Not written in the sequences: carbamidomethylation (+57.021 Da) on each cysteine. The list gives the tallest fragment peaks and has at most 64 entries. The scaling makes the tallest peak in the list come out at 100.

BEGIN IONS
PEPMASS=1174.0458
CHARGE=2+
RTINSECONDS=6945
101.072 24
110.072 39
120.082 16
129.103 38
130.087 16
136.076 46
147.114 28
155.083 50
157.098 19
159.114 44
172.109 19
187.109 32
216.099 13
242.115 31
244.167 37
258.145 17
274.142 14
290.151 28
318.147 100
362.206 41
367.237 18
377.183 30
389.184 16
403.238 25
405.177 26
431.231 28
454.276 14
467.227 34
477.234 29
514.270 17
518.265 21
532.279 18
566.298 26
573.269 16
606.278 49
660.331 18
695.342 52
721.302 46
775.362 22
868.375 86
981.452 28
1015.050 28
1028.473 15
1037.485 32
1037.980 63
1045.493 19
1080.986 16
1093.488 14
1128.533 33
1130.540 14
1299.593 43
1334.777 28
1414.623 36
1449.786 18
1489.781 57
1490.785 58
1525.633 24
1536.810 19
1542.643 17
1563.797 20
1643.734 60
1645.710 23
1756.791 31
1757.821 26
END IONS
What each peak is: 318.147 = internal PGY; 868.375 = y7; 1037.980 = y18^2+ M+1; 1643.734 = y14; 155.083 = internal PG; 606.278 = y5; 136.076 = imm Y; 721.302 = y6; 159.114 = a2; 1299.593 = y11; 362.206 = y3; 129.103 = y1-18; 1414.623 = y12; 1128.533 = y9; 1037.485 = y18^2+; 187.109 = b2; 242.115 = internal SPG; 1756.791 = y15; 477.234 = y4; 981.452 = y8; 147.114 = y1; 431.231 = internal PGYL; 405.177 = internal SPGY; 101.072 = imm Q; 1525.633 = y13-17; 532.279 = internal PGYLT; 258.145 = y2-17; 130.087 = y1-17; 120.082 = imm F; 1080.986 = y19^2+; 573.269 = b6-18; 1028.473 = y18-18^2+; 274.142 = b3; 1130.540 = y20^2+; 216.099 = internal SQ
Putative peptide: SVSPGYLTQDGNFIFDEDSQK
Confidence: 99%
Mass error: +5.1 ppm; Matched intensity: 61%; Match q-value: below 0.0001; Source protein: Glucose-signaling factor 2 (CAALFM_C100210CA, A0A1D8PC56); Species: Candida albicans; Precursor neutral mass: 2346.077 Da

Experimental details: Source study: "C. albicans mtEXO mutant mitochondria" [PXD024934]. In terms of species, the sample is from Candida albicans. The sample: material: isolated mitochondria; extract: FASP trypsin digest. Proteins were proteolysed with trypsin. Acquisition details: instrument LTQ Orbitrap Elite, fragmentation HCD.